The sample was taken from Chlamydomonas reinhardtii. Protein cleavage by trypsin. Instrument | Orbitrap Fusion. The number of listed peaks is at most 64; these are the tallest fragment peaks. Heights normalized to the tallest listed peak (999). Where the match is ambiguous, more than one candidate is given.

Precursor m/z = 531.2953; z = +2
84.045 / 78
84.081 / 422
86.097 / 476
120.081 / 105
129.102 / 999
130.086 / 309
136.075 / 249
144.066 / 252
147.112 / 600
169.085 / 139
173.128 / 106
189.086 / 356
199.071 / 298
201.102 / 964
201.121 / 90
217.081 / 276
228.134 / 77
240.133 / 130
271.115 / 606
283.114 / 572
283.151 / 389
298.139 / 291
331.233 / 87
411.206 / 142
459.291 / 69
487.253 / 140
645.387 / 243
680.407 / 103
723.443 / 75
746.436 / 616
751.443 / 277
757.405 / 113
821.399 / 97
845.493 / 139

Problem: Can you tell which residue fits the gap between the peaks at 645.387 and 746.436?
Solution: Observed difference: 101.049. Matching residue: threonine (T). Residue mass: 101.048.

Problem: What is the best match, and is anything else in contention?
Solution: DTVTSVQALK (near certain)

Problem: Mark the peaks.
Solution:
mz,ion
129.102,y1-H2O
746.436,y7
147.112,y1
86.097,imm. L/I
84.081,imm. K-NH3
189.086,a2
130.086,y1-NH3
199.071,b2-H2O
298.139,b3-H2O
217.081,b2
645.387,y6
331.233,y3
84.045,imm. Q-NH3
459.291,y4

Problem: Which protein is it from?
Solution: Charged multivesicular body protein 5 (CHLRE_13g577950v5, A0A2K3D047), residues 101 to 110.